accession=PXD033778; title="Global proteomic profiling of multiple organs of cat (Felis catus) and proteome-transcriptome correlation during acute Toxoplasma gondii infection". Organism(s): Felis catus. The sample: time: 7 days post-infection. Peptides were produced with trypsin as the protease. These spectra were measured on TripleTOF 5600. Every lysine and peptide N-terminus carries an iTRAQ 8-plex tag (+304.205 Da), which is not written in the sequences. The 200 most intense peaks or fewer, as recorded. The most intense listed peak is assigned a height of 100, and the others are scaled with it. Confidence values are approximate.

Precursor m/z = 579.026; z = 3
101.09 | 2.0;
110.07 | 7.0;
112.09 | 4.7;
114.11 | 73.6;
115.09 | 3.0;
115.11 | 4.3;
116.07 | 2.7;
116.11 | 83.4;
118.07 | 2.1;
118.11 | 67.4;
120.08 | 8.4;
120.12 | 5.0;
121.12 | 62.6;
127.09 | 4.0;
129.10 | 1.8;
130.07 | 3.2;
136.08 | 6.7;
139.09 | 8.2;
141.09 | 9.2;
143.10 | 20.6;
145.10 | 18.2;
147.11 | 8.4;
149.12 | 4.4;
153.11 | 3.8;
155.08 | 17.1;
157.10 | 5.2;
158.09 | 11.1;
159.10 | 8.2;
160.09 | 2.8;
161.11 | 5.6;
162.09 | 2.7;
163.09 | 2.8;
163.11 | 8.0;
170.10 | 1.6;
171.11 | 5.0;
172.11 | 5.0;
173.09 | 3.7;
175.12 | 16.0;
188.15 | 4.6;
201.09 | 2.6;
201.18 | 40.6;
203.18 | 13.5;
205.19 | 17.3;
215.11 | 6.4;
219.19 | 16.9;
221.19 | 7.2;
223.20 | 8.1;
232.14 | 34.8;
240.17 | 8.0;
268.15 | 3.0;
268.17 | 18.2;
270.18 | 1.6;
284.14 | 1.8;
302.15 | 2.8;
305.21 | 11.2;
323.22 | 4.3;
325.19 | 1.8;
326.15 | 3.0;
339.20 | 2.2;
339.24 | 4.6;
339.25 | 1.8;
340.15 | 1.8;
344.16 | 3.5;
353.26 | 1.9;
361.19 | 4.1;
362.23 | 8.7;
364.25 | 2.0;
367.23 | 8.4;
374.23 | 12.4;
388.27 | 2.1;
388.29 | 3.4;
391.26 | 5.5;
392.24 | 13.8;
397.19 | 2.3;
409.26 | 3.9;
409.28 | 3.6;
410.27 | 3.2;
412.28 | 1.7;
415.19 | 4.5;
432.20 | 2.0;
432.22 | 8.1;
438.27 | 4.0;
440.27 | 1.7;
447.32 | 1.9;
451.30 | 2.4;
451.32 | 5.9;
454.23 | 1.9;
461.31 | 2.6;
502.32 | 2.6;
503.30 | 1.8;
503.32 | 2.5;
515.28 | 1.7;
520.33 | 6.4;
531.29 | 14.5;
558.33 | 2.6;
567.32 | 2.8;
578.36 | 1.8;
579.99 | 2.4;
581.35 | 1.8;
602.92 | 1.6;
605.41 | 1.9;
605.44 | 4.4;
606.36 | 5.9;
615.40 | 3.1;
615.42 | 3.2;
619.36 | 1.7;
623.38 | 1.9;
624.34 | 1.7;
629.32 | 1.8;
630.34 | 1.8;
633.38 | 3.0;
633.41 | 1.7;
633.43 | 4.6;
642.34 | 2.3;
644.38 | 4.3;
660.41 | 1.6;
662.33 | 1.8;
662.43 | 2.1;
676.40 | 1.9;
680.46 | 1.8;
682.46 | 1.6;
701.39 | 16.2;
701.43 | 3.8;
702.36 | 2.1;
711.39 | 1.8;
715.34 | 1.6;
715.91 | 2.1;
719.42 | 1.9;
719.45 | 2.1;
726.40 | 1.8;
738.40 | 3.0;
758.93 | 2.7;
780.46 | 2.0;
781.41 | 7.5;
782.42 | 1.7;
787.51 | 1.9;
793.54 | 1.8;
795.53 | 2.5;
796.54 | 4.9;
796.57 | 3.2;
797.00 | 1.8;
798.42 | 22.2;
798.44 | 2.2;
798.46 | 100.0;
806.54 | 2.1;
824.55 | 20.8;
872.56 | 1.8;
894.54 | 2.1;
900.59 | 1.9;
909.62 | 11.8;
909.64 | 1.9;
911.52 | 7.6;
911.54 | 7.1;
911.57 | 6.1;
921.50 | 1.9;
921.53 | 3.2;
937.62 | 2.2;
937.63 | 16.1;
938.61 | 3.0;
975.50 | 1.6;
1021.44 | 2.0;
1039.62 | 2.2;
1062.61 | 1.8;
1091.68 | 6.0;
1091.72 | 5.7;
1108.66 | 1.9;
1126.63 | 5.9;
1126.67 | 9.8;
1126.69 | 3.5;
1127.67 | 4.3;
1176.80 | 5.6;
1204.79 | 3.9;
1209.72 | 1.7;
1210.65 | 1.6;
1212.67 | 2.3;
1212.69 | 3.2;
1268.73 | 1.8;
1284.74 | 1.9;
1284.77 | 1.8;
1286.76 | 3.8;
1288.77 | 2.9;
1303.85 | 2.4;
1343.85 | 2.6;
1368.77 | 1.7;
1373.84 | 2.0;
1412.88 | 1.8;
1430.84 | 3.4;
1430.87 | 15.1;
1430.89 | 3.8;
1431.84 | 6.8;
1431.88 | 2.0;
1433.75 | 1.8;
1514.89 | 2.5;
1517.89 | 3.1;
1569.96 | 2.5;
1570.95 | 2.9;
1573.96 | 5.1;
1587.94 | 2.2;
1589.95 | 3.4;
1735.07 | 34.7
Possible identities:
1) SKLPGIVAEGR (prob. 99%)
Mods: only the fixed ones
Theoretical neutral mass: 1734.0613 Da
Cleavages seen: 10 of 10
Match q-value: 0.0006
From protein: Serpin family C member 1 (SERPINC1, A0ABI7WBH0)
Position in protein: 381-391
Residues whose order the peaks leave open: none
Explained peaks:
112.09  immonium R-NH3
114.11  tag reporter
115.11  tag reporter
116.11  tag reporter
118.11  tag reporter
120.12  tag reporter
121.12  tag reporter
158.09  y(1)-NH3
175.12  y(1)
215.11  y(2)-NH3
232.14  y(2)
268.17  internal LPG
344.16  y(3)-NH3
361.19  y(3)
364.25  a(1)
367.23  internal PGIV
392.24  b(1)
415.19  y(4)-NH3
432.22  y(4)
438.27  internal PGIVA
531.29  y(5)
567.32  internal PGIVAE
644.38  y(6)
701.39  y(7)
781.41  y(8)-NH3
782.42  y(8)-NH3 M+1
796.54  a(2)
798.46  y(8)
806.54  b(2)-H2O
824.55  b(2)
909.62  a(3)
911.54  y(9)
937.63  b(3)
1091.72  b(5)
1176.80  a(6)
1204.79  b(6)
1303.85  b(7)
1343.85  y(10)
1735.07  precursor